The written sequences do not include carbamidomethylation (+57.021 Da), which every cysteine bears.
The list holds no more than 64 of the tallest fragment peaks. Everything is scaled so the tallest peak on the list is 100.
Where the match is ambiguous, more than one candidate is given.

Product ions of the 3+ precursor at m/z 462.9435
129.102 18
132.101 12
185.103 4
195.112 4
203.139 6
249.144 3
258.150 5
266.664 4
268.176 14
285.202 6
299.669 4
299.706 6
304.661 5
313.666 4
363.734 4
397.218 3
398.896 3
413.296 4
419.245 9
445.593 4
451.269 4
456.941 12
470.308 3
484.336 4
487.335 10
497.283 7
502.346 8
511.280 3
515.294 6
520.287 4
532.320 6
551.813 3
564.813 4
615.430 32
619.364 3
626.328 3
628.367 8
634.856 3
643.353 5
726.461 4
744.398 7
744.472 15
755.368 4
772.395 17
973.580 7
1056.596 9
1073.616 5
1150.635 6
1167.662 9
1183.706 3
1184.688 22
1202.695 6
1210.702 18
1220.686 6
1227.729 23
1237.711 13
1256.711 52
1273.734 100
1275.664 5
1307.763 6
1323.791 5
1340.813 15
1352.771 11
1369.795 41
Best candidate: KRETQEKRKAL, probability 99%
Theoretical neutral mass: 1385.8103 Da
Explained intensity: 42%
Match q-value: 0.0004
Protein's organism: Caenorhabditis elegans
Neutral mass: 1385.809 Da
Termini: one end was not made by the enzyme
Assigned peaks: 132.10 (y_1) | 203.14 (y_2) | 487.34 (y_4) | 615.43 (y_5) | 744.47 (y_6) | 973.58 (y_8) | 551.81 (y_9^2) | 285.20 (b_2) | 515.29 (b_4) | 258.15 (b_4^2) | 643.35 (b_5) | 772.40 (b_6) | 1056.60 (b_8) | 1184.69 (b_9) | 628.37 (b_10^2) | 470.31 (y_4-NH3) | 299.71 (y_5-NH3^2) | 726.46 (y_6-H2O) | 363.73 (y_6-H2O^2) | 268.18 (b_2-NH3) | 397.22 (b_3-NH3) | 497.28 (b_4-H2O) | 249.14 (b_4-H2O^2) | 626.33 (b_5-NH3) | 313.67 (b_5-NH3^2) | 755.37 (b_6-NH3) | 520.29 (b_8-NH3^2) | 1167.66 (b_9-NH3) | 1237.71 (b_10-H2O) | 619.36 (b_10-H2O^2) | 744.40 (a_6) | 456.94 (precursor-H2O^3) | 413.30 (int KRK) | 484.34 (int KRKA)

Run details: The origin of the sample is Caenorhabditis elegans. The sample: strain: syp-4::ha(ie29); gfp::cosa-1(meIs8); genotype: HA-tagged SYP-4, GFP-tagged COSA-1; material: meiotic nuclei from germline; time: young adult (48 hours after L1); medium: peptone-enriched nematode growth medium with E. coli OP50; treatment: bait: anti-HA antibody (SYP-4::HA); extract: anti-HA immunoprecipitation, in-gel digestion. The digest was prepared with chymotrypsin.